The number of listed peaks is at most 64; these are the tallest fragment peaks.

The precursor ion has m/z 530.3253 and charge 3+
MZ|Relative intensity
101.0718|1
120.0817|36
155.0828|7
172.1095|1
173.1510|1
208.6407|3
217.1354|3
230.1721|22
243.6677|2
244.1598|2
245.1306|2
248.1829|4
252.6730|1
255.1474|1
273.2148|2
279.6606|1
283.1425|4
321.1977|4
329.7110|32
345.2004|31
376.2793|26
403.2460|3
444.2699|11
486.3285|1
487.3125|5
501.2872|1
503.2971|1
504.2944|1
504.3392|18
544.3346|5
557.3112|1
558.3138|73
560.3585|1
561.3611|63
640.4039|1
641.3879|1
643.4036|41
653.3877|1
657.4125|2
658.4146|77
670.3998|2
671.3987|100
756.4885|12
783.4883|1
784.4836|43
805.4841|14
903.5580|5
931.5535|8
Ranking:
1) (tmt)-N(deam)VNLIFPGQK(tmt) (confidence 0.99)
Mods: a TMT 6/10/11-plex tag on the N-terminus, deamidation on N1 and a TMT 6/10/11-plex tag on K10 | Error: +9.5 ppm | Backbone bonds with an ion: 9 of 9 | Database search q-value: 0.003 | From protein: Peptidoglycan-binding LysM (Dhaf_2242, B8FSR2) | Position in protein: 101-110 | Protein's organism: Desulfitobacterium hafniense
Annotated peaks: 671.3987 b4; 658.4146 y4; 558.3138 b3; 561.3611 y3; 784.4836 b5; 643.4036 a4; 120.0817 immonium F; 329.7110 y4²⁺; 345.2004 b1; 376.2793 y1; 230.1721 intact tag; 504.3392 y2; 805.4841 y5; 756.4885 a5; 444.2699 b2; 931.5535 b6; 155.0828 PG internal; 544.3346 y3-NH3; 487.3125 y2-NH3; 903.5580 a6; 283.1425 PGQ internal; 321.1977 y4-NH3²⁺; 403.2460 y5²⁺; 217.1354 FP-CO internal; 244.1598 y2-NH3²⁺; 245.1306 FP internal; 641.3879 y4-NH3; 486.3285 y2-H2O; 101.0718 immonium Q; 252.6730 y2²⁺; 653.3877 b4-H2O; 640.4039 y4-H2O

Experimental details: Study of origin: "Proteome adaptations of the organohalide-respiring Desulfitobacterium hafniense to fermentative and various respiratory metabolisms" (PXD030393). Species of origin: Desulfitobacterium hafniense DCB-2. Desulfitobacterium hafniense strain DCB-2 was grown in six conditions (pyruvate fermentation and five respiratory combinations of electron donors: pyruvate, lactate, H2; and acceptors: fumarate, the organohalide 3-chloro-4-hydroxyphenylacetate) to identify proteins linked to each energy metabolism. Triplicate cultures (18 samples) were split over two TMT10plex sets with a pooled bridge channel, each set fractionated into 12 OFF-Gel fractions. Sample details: strain: DCB-2; material: cells; extract: OFF-Gel peptide fraction; fraction: 06. Protein cleavage by trypsin. Acquisition details: instrument Orbitrap Fusion Lumos, fragmentation HCD.